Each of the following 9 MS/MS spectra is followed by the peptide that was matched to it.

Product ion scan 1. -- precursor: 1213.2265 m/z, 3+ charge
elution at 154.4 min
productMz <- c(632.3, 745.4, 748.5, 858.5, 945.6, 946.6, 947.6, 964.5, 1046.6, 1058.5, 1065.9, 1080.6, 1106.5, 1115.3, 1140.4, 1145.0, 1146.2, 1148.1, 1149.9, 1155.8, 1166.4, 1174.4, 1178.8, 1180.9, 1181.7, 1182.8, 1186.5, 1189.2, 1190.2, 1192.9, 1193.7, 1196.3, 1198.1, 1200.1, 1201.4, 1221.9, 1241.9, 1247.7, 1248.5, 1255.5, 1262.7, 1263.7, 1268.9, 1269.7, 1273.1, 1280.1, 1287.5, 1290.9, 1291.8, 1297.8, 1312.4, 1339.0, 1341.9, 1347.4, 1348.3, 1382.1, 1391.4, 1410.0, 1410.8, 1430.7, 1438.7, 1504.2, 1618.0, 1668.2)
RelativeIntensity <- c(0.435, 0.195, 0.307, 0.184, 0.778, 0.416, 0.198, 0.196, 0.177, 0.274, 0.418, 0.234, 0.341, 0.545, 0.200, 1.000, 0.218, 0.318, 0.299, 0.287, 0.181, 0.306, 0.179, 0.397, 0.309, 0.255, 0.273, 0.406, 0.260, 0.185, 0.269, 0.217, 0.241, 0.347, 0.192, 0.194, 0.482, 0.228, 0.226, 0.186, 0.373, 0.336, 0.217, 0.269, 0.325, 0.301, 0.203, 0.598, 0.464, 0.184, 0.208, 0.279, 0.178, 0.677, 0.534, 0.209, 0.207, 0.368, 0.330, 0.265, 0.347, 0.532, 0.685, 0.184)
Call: (tmtpro)-QTDVSEDSNDDMDEDEVFGFISLLNLTER [good]
Backbone bonds with an ion: 13 of 28; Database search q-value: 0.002; Species: Homo sapiens; Measured neutral mass: 3636.658 Da
Interpreted peaks:
y5 632.3
y6 745.4
y7 858.5
y8 945.6
y9 1058.5
y11 1262.7
y12 1410.0
y22++ 1280.1
b4 748.5
b6 964.5
b8 1166.4
b16++ 1065.9
b17++ 1115.3
b20++ 1290.9
b21++ 1347.4
b27++ 1668.2
y8 iso1 946.6
y11 iso1 1263.7
y12 iso1 1410.8

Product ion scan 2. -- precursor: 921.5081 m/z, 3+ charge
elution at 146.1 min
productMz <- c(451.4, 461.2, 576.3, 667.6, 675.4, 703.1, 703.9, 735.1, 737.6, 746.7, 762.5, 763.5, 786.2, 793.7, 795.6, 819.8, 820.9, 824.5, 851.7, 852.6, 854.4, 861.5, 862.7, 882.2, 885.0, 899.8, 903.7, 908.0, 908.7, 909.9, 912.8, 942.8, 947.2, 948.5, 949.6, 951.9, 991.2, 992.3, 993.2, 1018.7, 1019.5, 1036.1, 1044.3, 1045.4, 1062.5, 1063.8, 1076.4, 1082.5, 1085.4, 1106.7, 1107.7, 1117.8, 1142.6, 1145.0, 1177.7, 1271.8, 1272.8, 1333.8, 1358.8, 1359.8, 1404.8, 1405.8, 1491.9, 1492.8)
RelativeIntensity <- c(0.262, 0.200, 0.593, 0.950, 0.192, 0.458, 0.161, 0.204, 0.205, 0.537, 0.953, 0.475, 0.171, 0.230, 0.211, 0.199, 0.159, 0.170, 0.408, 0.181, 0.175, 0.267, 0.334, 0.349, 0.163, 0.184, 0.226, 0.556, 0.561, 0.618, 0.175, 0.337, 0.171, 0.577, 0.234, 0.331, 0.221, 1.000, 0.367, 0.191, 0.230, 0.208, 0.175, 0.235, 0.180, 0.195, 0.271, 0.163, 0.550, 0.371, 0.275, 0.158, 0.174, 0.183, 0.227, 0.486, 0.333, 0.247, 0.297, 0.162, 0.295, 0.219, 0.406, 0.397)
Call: (tmtpro)-LNVTSTWNLASPLLSVSVDGTQR [firm]
Backbone bonds with an ion: 11 of 22; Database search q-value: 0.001; Species: Homo sapiens; Measured neutral mass: 2761.502 Da
Interpreted peaks:
y4 461.2
y5 576.3
y6 675.4
y7 762.5
y8 861.5
y9 948.5
y12 1271.8
y13 1358.8
b7 1106.7
b9 1333.8
b10 1404.8
b11 1491.9
b11++ 746.7
b13++ 851.7
b14++ 908.0
b15++ 951.9
b11-H2O++ 737.6
b12-H2O++ 786.2
b15-H2O++ 942.8
b16-H2O++ 992.3
b18-H2O++ 1085.4
b19-H2O++ 1142.6
y7 iso1 763.5
y9 iso1 949.6
b7 iso1 1107.7
y12 iso1 1272.8
y13 iso1 1359.8
b10 iso1 1405.8
b11 iso1 1492.8

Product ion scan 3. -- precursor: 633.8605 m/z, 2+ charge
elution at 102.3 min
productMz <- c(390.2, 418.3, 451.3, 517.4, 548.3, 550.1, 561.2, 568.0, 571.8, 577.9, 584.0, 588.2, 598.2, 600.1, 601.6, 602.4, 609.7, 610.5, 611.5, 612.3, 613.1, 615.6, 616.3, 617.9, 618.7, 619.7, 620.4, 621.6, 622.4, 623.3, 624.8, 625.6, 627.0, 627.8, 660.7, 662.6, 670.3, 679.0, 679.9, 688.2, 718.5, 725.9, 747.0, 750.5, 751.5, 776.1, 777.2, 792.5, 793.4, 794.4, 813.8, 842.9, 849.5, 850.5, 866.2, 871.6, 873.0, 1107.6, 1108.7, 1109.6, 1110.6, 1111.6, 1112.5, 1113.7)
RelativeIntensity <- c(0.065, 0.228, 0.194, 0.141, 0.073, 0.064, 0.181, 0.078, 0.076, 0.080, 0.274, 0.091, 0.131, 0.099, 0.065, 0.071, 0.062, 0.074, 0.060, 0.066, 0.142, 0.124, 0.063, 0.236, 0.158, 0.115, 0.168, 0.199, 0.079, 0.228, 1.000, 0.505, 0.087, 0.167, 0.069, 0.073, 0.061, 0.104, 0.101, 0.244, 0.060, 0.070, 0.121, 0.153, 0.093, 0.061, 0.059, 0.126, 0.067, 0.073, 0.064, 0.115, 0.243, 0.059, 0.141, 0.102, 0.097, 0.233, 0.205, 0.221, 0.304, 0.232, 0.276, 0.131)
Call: (tmtpro)-LVSLSAC(cam)GR [good]
Backbone bonds with an ion: 2 of 8; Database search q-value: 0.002; Species: Homo sapiens; Measured neutral mass: 1265.706 Da
Interpreted peaks:
y7 750.5
y8 849.5
b1 418.3
b2 517.4
a1 390.2
precursor-H2O++ 624.8
y7 iso1 751.5
y8 iso1 850.5

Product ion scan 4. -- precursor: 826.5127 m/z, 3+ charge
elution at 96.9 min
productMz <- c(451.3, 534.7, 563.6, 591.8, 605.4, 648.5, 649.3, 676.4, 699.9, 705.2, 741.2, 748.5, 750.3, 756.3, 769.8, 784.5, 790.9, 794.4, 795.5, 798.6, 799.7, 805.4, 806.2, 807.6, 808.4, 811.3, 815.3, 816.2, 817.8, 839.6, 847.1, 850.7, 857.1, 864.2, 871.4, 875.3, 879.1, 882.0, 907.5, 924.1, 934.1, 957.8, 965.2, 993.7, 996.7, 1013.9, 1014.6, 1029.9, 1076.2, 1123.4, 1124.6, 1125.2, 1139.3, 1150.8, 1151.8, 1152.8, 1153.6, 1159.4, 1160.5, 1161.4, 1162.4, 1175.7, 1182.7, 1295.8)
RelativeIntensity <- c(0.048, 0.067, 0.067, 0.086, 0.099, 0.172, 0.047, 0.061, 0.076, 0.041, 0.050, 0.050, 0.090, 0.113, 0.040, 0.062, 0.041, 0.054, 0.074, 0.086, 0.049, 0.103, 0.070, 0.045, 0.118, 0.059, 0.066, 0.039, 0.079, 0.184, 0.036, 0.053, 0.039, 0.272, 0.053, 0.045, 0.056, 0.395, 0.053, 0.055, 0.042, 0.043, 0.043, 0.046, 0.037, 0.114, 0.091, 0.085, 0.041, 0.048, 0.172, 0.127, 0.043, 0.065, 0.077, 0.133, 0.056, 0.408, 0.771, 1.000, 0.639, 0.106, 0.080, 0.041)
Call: (tmtpro)-K(tmtpro)AMENIGELK(tmtpro)K(tmtpro) [good]
Backbone bonds with an ion: 3 of 10; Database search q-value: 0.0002; Species: Homo sapiens; Measured neutral mass: 2476.516 Da
Interpreted peaks:
y1 451.3
y3 996.7
b2 808.4
b10++ 1013.9
b5++ or y5++ 591.8
y6++ or b6++ 648.5
y5 or b5 1182.7

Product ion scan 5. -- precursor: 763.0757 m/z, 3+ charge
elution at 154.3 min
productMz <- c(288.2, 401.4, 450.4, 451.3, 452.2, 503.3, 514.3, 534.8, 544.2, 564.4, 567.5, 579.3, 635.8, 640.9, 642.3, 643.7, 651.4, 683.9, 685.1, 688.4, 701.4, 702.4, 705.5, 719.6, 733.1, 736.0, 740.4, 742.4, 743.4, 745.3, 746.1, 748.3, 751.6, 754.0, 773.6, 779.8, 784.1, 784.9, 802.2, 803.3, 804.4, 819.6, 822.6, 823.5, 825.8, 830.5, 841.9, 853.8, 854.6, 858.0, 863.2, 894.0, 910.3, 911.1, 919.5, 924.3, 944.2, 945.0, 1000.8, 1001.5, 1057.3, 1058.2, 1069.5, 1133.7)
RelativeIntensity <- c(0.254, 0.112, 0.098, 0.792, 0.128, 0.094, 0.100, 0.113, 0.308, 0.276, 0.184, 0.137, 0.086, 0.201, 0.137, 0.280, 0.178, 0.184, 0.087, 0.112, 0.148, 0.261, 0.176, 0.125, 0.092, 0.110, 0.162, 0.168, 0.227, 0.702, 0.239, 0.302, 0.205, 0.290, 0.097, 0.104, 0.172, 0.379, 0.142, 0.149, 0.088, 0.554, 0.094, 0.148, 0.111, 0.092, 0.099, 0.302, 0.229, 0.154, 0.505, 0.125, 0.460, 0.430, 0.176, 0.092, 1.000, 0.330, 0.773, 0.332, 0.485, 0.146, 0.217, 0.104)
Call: (tmtpro)-YSSTETLAEDLMQLLIR [good]
Backbone bonds with an ion: 9 of 16; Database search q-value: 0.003; Species: Homo sapiens; Measured neutral mass: 2286.205 Da
Interpreted peaks:
y2 288.2
y3 401.4
y4 514.3
y16++ 910.3
b4 743.4
b8++ 579.3
b9++ 643.7
b10++ 701.4
b14++ 944.2
b15++ 1000.8
b16++ 1057.3
b3 or y5 642.3
y14++ or b12++ 823.5

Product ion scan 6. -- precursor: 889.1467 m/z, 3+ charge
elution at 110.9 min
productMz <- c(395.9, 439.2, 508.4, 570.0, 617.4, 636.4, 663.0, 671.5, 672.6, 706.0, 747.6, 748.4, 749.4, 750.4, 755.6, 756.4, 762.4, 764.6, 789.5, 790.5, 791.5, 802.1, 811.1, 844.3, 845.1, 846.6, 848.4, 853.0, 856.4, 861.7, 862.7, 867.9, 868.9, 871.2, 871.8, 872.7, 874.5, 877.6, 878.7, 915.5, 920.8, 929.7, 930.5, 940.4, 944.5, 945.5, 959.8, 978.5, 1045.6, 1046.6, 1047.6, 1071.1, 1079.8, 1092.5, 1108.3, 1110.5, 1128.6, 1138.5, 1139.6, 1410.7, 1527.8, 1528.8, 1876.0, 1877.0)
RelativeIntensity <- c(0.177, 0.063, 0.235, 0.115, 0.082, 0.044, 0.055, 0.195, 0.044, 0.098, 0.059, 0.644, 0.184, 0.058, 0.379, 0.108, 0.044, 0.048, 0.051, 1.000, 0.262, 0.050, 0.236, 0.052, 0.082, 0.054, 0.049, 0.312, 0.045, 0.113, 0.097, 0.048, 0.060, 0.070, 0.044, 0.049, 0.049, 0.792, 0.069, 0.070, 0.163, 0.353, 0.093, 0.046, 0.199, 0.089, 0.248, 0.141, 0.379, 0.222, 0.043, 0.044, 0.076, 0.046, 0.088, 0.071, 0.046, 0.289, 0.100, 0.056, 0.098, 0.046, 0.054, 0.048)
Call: (tmtpro)-QALMPVTPQASVC(cam)TSPGQGK(tmtpro) [firm]
Backbone bonds with an ion: 12 of 19; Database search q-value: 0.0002; Species: Homo sapiens; Measured neutral mass: 2664.418 Da
Interpreted peaks:
y2 508.4
y3 636.4
y5 790.5
y5++ 395.9
y6 877.6
y6++ 439.2
y7 978.5
y8 1138.5
y8++ 570.0
y12++ 762.4
y13++ 811.1
y14++ 861.7
y16++ 959.8
b3 617.4
b4 748.4
b6 944.5
b7 1045.6
b10++ 671.5
b12 1527.8
b12++ 764.6
b15 1876.0
b18++ 1079.8
y13-H2O++ 802.1
b11-H2O 1410.7
b11-H2O++ 706.0
b12-H2O++ 755.6
b15-H2O++ 929.7
b19++ or y19-H2O++ 1108.3
b4 iso1 749.4
y5 iso1 791.5
y6 iso1 878.7
b6 iso1 945.5
b7 iso1 1046.6
y8 iso1 1139.6
b12 iso1 1528.8
b15 iso1 1877.0

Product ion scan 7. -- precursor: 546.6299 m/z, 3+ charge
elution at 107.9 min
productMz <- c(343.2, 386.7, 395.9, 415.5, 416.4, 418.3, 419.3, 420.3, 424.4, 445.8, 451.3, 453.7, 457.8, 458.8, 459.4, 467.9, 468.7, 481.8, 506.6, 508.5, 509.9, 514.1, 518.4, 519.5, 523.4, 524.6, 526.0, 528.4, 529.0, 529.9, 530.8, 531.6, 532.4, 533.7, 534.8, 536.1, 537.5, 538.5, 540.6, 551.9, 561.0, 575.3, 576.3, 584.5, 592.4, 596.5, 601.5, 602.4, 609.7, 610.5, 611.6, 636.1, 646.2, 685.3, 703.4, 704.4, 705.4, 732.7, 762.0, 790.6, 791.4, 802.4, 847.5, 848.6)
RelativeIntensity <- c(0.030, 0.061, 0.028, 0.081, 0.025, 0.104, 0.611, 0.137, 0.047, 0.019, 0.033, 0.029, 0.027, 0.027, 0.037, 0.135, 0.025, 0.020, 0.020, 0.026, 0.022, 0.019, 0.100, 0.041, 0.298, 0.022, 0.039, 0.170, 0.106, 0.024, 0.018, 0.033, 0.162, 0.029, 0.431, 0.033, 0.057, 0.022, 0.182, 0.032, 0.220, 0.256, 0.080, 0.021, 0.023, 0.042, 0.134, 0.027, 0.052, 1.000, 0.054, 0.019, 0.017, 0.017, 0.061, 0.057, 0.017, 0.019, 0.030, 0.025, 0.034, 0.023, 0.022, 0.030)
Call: (tmtpro)-LPSTSGSEGVPFR [firm]
Backbone bonds with an ion: 8 of 12; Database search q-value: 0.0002; Species: Homo sapiens; Measured neutral mass: 1636.868 Da
Interpreted peaks:
y3 419.3
y4 518.4
y5 575.3
y7 791.4
b1 418.3
b4 703.4
b5 790.6
b6 847.5
b7++ 467.9
b8++ 532.4
b9++ 561.0
b10++ 610.5
b6-H2O++ 415.5
b8-H2O++ 523.4
b10-H2O++ 601.5
precursor-H2O+++ 540.6
y3 iso1 420.3
y4 iso1 519.5
y5 iso1 576.3

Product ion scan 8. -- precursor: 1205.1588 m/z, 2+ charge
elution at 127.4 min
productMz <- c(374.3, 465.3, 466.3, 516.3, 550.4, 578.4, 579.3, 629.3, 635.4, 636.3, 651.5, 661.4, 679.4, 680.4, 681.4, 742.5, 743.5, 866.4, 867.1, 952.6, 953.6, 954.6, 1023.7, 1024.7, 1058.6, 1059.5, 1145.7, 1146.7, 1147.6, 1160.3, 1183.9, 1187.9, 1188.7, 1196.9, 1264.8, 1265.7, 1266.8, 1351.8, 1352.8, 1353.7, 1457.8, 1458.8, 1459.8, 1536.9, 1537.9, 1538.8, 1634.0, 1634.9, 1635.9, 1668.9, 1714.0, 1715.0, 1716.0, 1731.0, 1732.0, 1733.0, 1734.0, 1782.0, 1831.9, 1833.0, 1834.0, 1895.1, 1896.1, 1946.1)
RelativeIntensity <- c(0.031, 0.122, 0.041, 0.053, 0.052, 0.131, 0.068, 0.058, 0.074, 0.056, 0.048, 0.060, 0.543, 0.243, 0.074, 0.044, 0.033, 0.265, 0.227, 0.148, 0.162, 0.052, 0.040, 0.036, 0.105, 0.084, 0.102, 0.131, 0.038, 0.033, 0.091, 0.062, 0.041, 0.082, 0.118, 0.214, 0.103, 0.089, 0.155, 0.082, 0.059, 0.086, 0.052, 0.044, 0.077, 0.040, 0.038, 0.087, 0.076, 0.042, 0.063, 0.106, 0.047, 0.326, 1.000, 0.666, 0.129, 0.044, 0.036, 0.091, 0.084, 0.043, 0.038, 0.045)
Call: (tmtpro)-C(cam)LTPPGQSPGSAPIIININR [firm]
Backbone bonds with an ion: 11 of 19; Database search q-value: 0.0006; Species: Homo sapiens; Measured neutral mass: 2408.303 Da
Interpreted peaks:
y4 516.3
y5 629.3
y6 742.5
y8 952.6
y9 1023.7
y12 1264.8
y13 1351.8
y16 1634.0
y17 1731.0
y17++ 866.4
y18 1831.9
b1 465.3
b2 578.4
b3 679.4
b7 1058.6
b8 1145.7
b12 1457.8
y17-NH3 1714.0
b3-H2O 661.4
b13-NH3 1537.9
a2 550.4
a3 651.5
b1 iso1 466.3
b3 iso1 680.4
b7 iso1 1059.5
b13-NH3 iso1 1538.8

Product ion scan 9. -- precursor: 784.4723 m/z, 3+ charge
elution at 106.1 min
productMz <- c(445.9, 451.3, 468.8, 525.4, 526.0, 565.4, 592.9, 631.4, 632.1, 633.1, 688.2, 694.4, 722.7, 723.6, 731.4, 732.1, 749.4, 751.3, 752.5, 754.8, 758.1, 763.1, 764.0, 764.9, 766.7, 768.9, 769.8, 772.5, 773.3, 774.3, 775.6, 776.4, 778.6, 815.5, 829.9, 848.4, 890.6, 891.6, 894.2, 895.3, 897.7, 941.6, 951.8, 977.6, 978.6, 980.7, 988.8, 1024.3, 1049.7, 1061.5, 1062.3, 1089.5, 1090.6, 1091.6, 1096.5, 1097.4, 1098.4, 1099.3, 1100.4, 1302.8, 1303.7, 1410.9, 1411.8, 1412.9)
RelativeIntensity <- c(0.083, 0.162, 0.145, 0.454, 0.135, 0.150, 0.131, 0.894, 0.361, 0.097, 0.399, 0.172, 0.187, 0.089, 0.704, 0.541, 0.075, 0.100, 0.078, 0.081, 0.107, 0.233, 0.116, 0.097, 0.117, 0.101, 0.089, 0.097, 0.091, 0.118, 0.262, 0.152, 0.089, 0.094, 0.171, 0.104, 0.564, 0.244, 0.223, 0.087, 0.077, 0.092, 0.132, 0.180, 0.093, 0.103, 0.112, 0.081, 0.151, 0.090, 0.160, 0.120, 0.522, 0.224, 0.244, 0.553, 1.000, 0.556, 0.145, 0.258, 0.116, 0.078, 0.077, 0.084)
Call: (tmtpro)-AQK(tmtpro)LPDLSPVENK(tmtpro) [firm]
Backbone bonds with an ion: 9 of 12; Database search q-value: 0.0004; Species: Homo sapiens; Measured neutral mass: 2350.395 Da
Interpreted peaks:
y1 451.3
y2 565.4
y3 694.4
y5 890.6
y5++ 445.9
y6 977.6
y7 1090.6
y9 1302.8
y12++ 988.8
b3++ 468.8
b4 1049.7
b4++ 525.4
b6++ 631.4
b7++ 688.2
b8++ 731.4
b11++ 894.2
b8-H2O++ 722.7
precursor-H2O+++ 778.6
y5 iso1 891.6
y6 iso1 978.6
y7 iso1 1091.6
y9 iso1 1303.7

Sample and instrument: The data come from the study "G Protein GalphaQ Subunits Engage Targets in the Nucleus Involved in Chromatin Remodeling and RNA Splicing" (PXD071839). The sample analysed here came from Homo sapiens. Sample details: strain: HEK293A; material: cells; extract: streptavidin pulldown of biotinylated proteins; multiplexed conditions: Galphaq(Q209L)-TurboID, Galphaq(wild type)-TurboID, TurboID-CaaX control. The peptides come from proteins digested with trypsin. Spectra were recorded on Orbitrap Fusion using CID fragmentation. Fragment masses are of low resolution, good to about 0.5 m/z.